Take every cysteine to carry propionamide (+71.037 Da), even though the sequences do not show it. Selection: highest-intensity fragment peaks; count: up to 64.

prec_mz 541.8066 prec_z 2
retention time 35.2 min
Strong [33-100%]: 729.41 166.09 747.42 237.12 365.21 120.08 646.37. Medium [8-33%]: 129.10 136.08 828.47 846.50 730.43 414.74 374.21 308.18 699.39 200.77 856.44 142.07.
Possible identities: {"GHLAGPLTVAF": 0.99}
Modified residues: none; Theoretical neutral mass: 1081.5920 Da; Cleavages seen: 5 of 10; Specificity: one end was not made by the enzyme
Interpreted peaks:
mz,ion
729.41,b8-H2O
166.09,y1
747.42,b8
237.12,y2
365.21,b8-H2O(2+)
120.08,immonium F
646.37,b7
828.47,b9-H2O
846.50,b9
414.74,b9-H2O(2+)
374.21,b8(2+)
308.18,b3

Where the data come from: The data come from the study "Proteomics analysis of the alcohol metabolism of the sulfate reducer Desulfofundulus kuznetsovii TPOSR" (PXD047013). The biological material was derived from Desulfofundulus sp. TPOSR. The digest was prepared with trypsin. Fragment spectra were generated by HCD and measured on Orbitrap Exploris 480.